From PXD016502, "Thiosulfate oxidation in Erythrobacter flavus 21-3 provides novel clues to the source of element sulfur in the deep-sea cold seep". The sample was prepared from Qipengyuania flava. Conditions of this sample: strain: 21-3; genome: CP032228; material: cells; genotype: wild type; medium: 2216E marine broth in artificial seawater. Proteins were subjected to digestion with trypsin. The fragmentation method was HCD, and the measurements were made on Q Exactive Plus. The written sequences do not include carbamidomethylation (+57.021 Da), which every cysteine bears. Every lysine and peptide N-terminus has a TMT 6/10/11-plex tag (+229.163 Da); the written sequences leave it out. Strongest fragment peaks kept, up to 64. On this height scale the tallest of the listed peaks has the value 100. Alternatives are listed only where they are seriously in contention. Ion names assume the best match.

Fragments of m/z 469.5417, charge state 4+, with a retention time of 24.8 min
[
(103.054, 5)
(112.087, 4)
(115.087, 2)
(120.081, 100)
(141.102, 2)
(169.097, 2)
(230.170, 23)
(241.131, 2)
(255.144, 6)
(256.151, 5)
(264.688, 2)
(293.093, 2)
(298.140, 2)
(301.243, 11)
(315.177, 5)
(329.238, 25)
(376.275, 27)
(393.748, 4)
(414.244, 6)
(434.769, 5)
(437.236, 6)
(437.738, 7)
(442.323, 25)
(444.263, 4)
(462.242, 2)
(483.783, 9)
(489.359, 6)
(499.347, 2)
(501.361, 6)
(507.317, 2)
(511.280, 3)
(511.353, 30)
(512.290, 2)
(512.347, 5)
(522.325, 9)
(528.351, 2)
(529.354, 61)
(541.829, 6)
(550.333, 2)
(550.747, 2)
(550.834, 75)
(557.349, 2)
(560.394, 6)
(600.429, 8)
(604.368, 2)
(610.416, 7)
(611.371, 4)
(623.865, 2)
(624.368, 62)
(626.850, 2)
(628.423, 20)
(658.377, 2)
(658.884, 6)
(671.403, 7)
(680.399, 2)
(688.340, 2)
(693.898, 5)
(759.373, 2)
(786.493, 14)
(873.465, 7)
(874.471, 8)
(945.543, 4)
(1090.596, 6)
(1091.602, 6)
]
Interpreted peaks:
m/z 120.081: imm(F)
m/z 550.834: y8++
m/z 624.368: y9++
m/z 529.354: b3
m/z 376.275: y1
m/z 442.323: b2
m/z 329.238: b1
m/z 230.170: whole tag
m/z 628.423: b4
m/z 786.493: y5
m/z 301.243: a1
m/z 522.325: y7++
m/z 600.429: a4
m/z 610.416: b4-H2O
m/z 489.359: y2
m/z 501.361: a3
m/z 541.829: y8-H2O++
m/z 560.394: y3
m/z 315.177: internal GTR
m/z 693.898: b11++
m/z 393.748: y5++
m/z 112.087: imm(R-NH3)
m/z 658.377: b10++
m/z 298.140: internal PEA
m/z 462.242: internal FGTR
Best hit: VLSVFGTRPEAIK, 0.99
PTMs: only the fixed ones | Molecular formula: C81[13C]8H149N19[15N]2O22 | Precursor mass error: -1.0 ppm | Explained intensity: 74% | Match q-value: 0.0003 | Protein match: UDP-N-acetylglucosamine 2-epimerase (non-hydrolyzing) (D0Y83_12495, A0A5P6NDI0) | Position in protein: 6-18 | Observed mass: 1874.138 Da | Order taken from the database: T7-R8, P9-E10